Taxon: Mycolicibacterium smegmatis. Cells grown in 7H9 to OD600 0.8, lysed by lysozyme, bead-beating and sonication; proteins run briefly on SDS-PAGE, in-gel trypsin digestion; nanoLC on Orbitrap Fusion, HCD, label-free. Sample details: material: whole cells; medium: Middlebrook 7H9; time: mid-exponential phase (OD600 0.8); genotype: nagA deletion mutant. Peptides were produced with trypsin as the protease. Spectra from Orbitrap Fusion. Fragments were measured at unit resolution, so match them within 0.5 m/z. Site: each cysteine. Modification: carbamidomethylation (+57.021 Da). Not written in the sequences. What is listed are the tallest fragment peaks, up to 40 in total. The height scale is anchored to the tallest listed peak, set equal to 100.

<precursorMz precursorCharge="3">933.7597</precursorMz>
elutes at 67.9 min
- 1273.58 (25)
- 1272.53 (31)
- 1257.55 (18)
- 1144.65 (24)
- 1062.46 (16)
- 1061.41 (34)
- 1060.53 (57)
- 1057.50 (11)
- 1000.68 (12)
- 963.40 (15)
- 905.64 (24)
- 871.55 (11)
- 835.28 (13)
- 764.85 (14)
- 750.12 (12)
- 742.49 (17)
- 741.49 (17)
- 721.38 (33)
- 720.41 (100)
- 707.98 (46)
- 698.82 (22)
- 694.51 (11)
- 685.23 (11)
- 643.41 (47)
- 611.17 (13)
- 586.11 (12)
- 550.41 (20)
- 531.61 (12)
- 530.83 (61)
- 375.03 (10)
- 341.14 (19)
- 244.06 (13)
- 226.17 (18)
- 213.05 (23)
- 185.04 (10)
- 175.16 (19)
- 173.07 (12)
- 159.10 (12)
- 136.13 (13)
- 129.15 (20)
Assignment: KAEFAGHGWDADEIPDPQDPATFER (99%)
Molecular formula: C124H175N33O42 | Backbone bonds with an ion: 13 of 24 | Protein: Malto-oligosyltrehalose trehalohydrolase (treZ, I7G8P5) | Protein positions: 445-469 | Organism: Mycolicibacterium smegmatis
Peak identities: y6 (720.41), y9^2+ (530.83), y9 (1060.53), b12^2+ (643.41), b13^2+ (707.98), y9 13C (1061.41), y6 13C (721.38), y11 (1272.53), y11 13C (1273.58), b13-H2O^2+ (698.82), b10^2+ (550.41), y1 (175.16), y3^2+ (226.17), b7 (741.49), y8 (963.40), b14^2+ (764.85), y7 (835.28), b21^3+ (750.12), immonium W (159.10), b11^2+ (586.11)